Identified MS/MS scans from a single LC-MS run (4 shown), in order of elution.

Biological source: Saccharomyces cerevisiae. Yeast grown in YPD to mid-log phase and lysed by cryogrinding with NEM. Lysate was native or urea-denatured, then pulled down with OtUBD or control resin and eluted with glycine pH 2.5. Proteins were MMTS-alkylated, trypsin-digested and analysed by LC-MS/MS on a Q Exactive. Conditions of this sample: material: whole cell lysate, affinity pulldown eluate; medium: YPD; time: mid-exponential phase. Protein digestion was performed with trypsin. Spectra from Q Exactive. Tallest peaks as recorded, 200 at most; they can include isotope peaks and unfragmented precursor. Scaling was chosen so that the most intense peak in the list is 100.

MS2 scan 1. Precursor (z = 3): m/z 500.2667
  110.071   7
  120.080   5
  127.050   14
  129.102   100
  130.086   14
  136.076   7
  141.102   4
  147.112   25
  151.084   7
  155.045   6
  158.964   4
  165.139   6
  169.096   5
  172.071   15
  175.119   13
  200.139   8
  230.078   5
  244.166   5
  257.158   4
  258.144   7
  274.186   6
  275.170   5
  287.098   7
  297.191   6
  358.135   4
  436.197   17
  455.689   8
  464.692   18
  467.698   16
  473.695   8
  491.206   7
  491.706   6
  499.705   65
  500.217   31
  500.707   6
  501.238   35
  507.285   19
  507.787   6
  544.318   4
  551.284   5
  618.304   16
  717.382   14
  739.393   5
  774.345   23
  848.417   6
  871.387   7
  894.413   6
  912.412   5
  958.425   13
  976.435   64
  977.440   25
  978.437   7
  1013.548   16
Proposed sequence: GNDAKPAKVEDVQK
Certainty: 0.99
Mass error: -0.3 ppm | Stretches of unproven order: G1-N2, P6-K8, E10-V12
Peak labels:
129.102 y1-H2O
147.112 y1
507.285 y9 2+
1013.548 y9
618.304 y5
172.071 b2
717.382 y6
130.086 y1-NH3
287.098 b3
258.144 y2-NH3
155.045 b2-NH3
297.191 int(AKP)
507.787 y9 2+ iso1
275.170 y2
257.158 y2-H2O
358.135 b4

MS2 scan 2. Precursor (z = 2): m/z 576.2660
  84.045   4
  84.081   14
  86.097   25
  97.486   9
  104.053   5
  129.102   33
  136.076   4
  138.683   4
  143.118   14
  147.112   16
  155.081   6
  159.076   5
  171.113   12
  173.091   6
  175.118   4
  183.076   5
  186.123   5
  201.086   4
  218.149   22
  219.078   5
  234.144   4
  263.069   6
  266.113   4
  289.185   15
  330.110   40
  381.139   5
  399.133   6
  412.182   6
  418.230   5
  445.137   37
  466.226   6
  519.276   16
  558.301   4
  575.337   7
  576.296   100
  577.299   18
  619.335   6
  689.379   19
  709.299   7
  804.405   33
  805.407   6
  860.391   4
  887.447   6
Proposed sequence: EAM[Oxidation]DLGTEAAK
Certainty: 0.99
Mass error: -0.1 ppm | Stretches of unproven order: E1-A2, L5-G6
Peak labels:
330.110 b3-H2O
445.137 b4-H2O
129.102 y1-H2O
804.405 y8
86.097 immonium L/I
218.149 y2
689.379 y7
147.112 y1
519.276 y5
289.185 y3
84.081 immonium K-NH3
143.118 int(LG-CO)
171.113 int(LG)
263.069 int(M[Oxidation]D)
173.091 a2
887.447 y9-CH4SO
805.407 y8 iso1
183.076 b2-H2O
219.078 int(AM[Oxidation])
159.076 int(GT)
418.230 y4
104.053 immonium M
201.086 b2
84.045 immonium E-H2O

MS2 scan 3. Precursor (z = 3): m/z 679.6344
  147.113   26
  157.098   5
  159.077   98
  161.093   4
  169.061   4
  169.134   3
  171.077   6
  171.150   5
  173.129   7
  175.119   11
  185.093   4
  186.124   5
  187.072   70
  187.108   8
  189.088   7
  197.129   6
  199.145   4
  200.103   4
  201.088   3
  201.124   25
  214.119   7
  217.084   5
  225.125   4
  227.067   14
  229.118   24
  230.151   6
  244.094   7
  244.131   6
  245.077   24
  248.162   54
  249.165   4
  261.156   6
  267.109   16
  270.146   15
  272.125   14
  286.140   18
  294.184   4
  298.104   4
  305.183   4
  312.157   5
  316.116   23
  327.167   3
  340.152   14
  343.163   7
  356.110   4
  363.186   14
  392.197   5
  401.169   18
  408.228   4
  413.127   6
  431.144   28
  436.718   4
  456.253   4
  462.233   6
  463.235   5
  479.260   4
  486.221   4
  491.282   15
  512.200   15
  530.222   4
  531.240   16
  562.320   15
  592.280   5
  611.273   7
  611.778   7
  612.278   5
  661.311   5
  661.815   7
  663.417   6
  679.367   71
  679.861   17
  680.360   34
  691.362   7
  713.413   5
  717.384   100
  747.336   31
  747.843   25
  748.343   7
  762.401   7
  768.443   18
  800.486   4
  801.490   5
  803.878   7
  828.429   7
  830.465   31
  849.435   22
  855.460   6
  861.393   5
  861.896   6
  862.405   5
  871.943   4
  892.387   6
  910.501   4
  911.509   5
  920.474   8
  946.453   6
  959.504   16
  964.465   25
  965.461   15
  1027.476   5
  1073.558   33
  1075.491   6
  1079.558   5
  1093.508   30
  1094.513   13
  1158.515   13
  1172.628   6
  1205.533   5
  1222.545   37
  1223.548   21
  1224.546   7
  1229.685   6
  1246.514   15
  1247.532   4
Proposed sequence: DAEDLGDVEEDSAEAKDTK
Certainty: 0.90
Mass error: +5.3 ppm | Stretches of unproven order: D1-A2, G6-D7
Peak labels:
159.077 a2
187.072 b2
248.162 y2
1222.545 y11
747.336 y14 2+
1093.508 y10
431.144 b4
147.113 y1
201.124 int(DL-CO)
747.843 y14 2+ iso1
964.465 y9
229.118 int(DL)
245.077 int(ED)
316.116 b3
849.435 y8
1223.548 y11 iso1
286.140 int(DLG)
401.169 int(DLGD)
965.461 y9 iso1
491.282 y4
562.320 y5
272.125 int(GDV)
363.186 y3
227.067 int(ED-H2O)
1094.513 y10 iso1
691.362 y6
611.778 y11 2+
803.878 y15 2+
748.343 y14 2+ iso2
1224.546 y11 iso2
762.401 y7
661.815 y12 2+ iso1
189.088 int(DT-CO)
861.896 y16 2+ iso1
244.131 int(KD)
230.151 y2-H2O
1075.491 y10-H2O
946.453 y9-H2O
1205.533 y11-NH3
612.278 y11 2+ iso1
861.393 y16 2+
862.405 y16 2+ iso2
217.084 int(DT)
661.311 y12 2+
298.104 b3-H2O
249.165 y2 iso1
169.061 b2-H2O
201.088 int(AE)

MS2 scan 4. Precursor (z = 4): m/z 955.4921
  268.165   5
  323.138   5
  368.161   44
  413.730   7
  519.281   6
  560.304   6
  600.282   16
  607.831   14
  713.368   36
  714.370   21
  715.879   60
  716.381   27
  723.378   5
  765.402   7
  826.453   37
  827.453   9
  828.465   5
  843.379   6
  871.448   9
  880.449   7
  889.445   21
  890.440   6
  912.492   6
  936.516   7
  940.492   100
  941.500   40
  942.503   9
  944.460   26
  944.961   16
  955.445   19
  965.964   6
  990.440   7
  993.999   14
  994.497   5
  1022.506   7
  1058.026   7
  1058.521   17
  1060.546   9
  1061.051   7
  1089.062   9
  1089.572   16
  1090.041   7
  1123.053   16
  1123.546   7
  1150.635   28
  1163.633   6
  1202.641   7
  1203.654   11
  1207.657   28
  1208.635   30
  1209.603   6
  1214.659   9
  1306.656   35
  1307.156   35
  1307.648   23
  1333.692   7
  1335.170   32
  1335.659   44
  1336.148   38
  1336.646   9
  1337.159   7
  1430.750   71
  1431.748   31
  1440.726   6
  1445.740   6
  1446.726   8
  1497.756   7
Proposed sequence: RNQSNLINPLGPTGLEQVENDISDQVTVAGSGSRPR
Certainty: 0.90
Mass error: +2.2 ppm | Stretches of unproven order: R1-N5, P12-E16, E19-D21, I22-D24, Q25-R36
Peak labels:
940.492 b8
941.500 b8 iso1
826.453 b7
713.368 b6
1307.156 y25 2+ iso1
1306.656 y25 2+
1335.170 y26 2+
1207.657 b11
1150.635 b10
944.460 y18 2+
1307.648 y25 2+ iso2
714.370 b6 iso1
600.282 b5
944.961 y18 2+ iso1
607.831 y12 2+
993.999 y19 2+
942.503 b8 iso2
1214.659 y12
827.453 b7 iso1
871.448 y25 3+
765.402 y15 2+
413.730 b7 2+
1058.026 y20 2+
1445.740 b14-NH3
519.281 b9 2+
994.497 y19 2+ iso1
268.165 int(PLG)
723.378 b14-NH3 2+